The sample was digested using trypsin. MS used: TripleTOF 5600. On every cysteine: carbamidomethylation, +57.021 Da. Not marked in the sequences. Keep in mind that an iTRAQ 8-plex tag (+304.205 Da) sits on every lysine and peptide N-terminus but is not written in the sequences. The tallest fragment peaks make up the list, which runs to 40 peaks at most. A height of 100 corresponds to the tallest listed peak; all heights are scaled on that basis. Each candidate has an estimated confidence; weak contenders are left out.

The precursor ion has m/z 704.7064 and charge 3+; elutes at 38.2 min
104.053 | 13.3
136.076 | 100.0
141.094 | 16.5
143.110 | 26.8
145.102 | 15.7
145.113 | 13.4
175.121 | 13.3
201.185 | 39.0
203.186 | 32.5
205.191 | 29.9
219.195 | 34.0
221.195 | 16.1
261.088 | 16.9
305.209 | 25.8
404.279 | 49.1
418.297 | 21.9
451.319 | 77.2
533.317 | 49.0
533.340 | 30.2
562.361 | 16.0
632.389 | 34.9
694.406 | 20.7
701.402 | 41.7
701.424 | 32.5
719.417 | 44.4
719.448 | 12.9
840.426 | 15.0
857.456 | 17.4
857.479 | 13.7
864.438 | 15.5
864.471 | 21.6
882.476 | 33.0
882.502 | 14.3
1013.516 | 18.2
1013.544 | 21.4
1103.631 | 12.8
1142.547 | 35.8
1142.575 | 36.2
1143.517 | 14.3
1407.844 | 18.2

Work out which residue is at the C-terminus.
K, lysine.

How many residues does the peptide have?
Peptide length = 12 residues.

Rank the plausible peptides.
VEVSYMEIYNEK
Match probability: 0.99

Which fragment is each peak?
m/z 104.05: immonium M
m/z 136.08: immonium Y
m/z 261.09: ME internal
m/z 305.21: whole tag
m/z 404.28: b1
m/z 451.32: y1
m/z 533.32: b2
m/z 562.36: y2-H2O
m/z 632.39: b3
m/z 694.41: y3
m/z 701.42: b4-H2O
m/z 719.42: b4
m/z 840.43: y4-NH3
m/z 857.46: y4
m/z 864.47: b5-H2O
m/z 882.48: b5
m/z 1013.52: b6
m/z 1142.58: b7